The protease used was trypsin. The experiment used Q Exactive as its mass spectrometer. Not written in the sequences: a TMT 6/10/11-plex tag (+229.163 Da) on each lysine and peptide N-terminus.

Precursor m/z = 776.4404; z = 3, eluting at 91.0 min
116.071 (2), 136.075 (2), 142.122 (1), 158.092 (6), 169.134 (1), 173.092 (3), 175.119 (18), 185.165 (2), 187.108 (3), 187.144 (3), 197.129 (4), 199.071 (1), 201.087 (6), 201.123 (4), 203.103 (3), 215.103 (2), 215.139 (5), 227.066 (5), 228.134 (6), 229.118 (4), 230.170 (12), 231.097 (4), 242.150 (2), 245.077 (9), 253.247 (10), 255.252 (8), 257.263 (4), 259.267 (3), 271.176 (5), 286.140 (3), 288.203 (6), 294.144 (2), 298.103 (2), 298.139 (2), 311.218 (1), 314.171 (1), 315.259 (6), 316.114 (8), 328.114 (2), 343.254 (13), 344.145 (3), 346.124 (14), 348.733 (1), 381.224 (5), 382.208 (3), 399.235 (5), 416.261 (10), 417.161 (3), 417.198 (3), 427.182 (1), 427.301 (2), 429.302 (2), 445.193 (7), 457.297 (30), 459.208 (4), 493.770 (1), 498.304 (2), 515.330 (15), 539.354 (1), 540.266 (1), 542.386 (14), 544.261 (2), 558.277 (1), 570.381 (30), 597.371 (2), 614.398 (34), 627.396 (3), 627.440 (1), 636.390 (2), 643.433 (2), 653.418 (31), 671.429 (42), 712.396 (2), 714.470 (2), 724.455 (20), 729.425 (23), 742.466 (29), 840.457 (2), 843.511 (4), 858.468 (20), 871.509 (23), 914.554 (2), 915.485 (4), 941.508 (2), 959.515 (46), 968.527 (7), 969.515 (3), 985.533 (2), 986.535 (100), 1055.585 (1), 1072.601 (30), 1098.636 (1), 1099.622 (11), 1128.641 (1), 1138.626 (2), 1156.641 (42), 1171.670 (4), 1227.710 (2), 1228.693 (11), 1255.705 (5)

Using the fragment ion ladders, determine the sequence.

Charge 3+ and m/z 776.4404 put the neutral mass of the precursor at 2326.299 Da.

The y series is read from the C-terminus and starts from water plus a proton (19.018):
y1 175.119: +156.101 = R
y2 288.203: +113.084 = L/I
y3 416.261: +128.058 = Q
y4 515.330: +99.069 = V
y5 614.398: +99.068 = V
y6 729.425: +115.027 = D
y7 858.468: +129.043 = E
y8 959.515: +101.047 = T
y9 1072.601: +113.086 = L/I
y10 1171.670: +99.069 = V
y11 1228.693: +57.023 = G
Beyond the last y ion, up to the whole peptide (MH+): 1098.61 = an unassigned stretch

From a start of one proton (1.007), the b ions read from the N-terminal end:
b1 343.254: +342.247 = L/I with the terminal +229.16
b2 457.297: +114.043 = N
b3 570.381: +113.084 = L/I
b4 671.429: +101.048 = T
b5 742.466: +71.037 = A
b6 871.509: +129.043 = E
b7 986.535: +115.026 = D
b8 1099.622: +113.087 = L/I
b9 1156.641: +57.019 = G
b10 1255.705: +99.064 = V

For the matched peptide, INITAEDLGVITEDVVQLR, the calculated mass is 2326.295 Da. The masses do not tell L from I, so that choice is not read from the ladders.

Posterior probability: 99%
Fragment annotation:
158.092 → y1-17
173.092 → int TA
175.119 → y1
187.108 → int DV-28
187.144 → int IT-28
197.129 → int IT-18
201.087 → int AE
201.123 → int DL-28
203.103 → int TE-28
215.103 → int DV
215.139 → int IT
227.066 → int ED-18
228.134 → int NI
229.118 → int DL
230.170 → cleaved tag
231.097 → int TE
242.150 → int QL
245.077 → int ED
271.176 → y2-17
286.140 → int DLG
288.203 → y2
298.103 → int AED-18
314.171 → int DVV
315.259 → a1
316.114 → int AED
328.114 → int TED-18
343.254 → b1
344.145 → int EDV
346.124 → int TED
399.235 → y3-17
416.261 → y3
417.161 → int TAED
429.302 → a2
445.193 → int TEDV
457.297 → b2
459.208 → int ITED
498.304 → y4-17
515.330 → y4
542.386 → a3
570.381 → b3
597.371 → y5-17
614.398 → y5
643.433 → a4
653.418 → b4-18
671.429 → b4
712.396 → y6-17
714.470 → a5
724.455 → b5-18
729.425 → y6
742.466 → b5
840.457 → y7-18
843.511 → a6
858.468 → y7
871.509 → b6
941.508 → y8-18
959.515 → y8
968.527 → b7-18
969.515 → b7-17
986.535 → b7
1072.601 → y9
1099.622 → b8
1128.641 → a9
1138.626 → b9-18
1156.641 → b9
1171.670 → y10
1227.710 → a10
1228.693 → y11
1255.705 → b10